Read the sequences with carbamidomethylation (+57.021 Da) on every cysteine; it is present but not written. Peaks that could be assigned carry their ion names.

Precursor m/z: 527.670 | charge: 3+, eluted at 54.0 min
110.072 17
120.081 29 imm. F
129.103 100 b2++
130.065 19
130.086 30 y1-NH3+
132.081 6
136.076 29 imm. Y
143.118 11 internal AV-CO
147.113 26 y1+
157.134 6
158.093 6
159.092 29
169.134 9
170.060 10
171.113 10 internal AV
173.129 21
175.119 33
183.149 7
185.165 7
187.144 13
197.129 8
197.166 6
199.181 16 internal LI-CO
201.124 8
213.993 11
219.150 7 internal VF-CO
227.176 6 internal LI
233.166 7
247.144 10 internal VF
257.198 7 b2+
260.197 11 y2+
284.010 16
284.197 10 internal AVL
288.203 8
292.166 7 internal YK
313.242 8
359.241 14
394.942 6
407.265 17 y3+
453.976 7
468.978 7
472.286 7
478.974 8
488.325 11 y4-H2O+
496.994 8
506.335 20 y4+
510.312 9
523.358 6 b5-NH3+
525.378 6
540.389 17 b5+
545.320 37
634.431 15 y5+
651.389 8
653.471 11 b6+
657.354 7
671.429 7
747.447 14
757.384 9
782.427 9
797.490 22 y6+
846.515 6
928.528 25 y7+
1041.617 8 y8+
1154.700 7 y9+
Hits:
#1 KKAVLIMYKVFLK (99%)
PTMs: none
Calculated mass: 1579.9888 Da
Bond coverage: 10 of 12
Source protein: AP-3 complex subunit delta-1 (AP3D1, O14617)
Species: Homo sapiens
Measured neutral mass: 1579.988 Da

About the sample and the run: Sample: Homo sapiens. The enzyme used for digestion was trypsin. The method of fragmentation was HCD.